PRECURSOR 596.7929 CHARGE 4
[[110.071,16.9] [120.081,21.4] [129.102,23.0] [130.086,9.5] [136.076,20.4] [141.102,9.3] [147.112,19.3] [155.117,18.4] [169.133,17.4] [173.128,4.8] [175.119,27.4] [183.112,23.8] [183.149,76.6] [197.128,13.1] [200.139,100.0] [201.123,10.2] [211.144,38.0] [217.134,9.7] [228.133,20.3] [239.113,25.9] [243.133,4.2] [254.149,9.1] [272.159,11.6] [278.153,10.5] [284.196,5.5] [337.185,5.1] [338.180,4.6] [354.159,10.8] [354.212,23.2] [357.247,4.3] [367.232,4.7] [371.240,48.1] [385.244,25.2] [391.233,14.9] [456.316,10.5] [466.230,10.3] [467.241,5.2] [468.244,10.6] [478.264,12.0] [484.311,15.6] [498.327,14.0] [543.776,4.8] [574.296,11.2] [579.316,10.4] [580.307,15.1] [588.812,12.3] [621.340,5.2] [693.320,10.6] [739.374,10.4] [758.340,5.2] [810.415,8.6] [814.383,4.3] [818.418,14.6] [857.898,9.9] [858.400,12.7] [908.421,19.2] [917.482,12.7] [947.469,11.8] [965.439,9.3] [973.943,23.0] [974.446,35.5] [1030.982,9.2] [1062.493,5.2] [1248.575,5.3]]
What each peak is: 147.112 [y1], 391.233 [y3], 478.264 [y4], 739.374 [y6], 810.415 [y7], 947.469 [y8], 1062.493 [y9], 1248.575 [y10], 693.320 [y11^2], 814.383 [y13^2], 857.898 [y14^2], 908.421 [y15^2], 973.943 [y16^2], 228.133 [b2], 129.102 [y1-H2O], 130.086 [y1-NH3], 574.296 [y5-H2O], 200.139 [a2], 110.071 [H immonium], 120.081 [F immonium], 858.400 [y14^2 13C], 974.446 [y16^2 13C]
Interpretation: NLPIMTSIEHWDHAFNSPFK
Conf.: uncertain, 50%
Could also be: NLPIMTSLEHWDHAFNSPFK (uncertain, 50%)
These differ only by I and L, which have the same mass.
Neutral mass: 2383.142 Da

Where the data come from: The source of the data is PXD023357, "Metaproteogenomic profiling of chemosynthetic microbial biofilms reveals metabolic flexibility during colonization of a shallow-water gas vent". Conditions of this sample: organism: microbial mat metagenome (Epsilon- and Gammaproteobacteria); material: filamentous microbial biofilm; setting: shallow-water marine gas vent, about 3 m depth; extract: total protein, Laemmli buffer and urea, in-gel trypsin digest; method: label-free nanoLC-MS/MS, C18, Q Exactive HF, data-dependent acquisition. Cleavage enzyme: trypsin.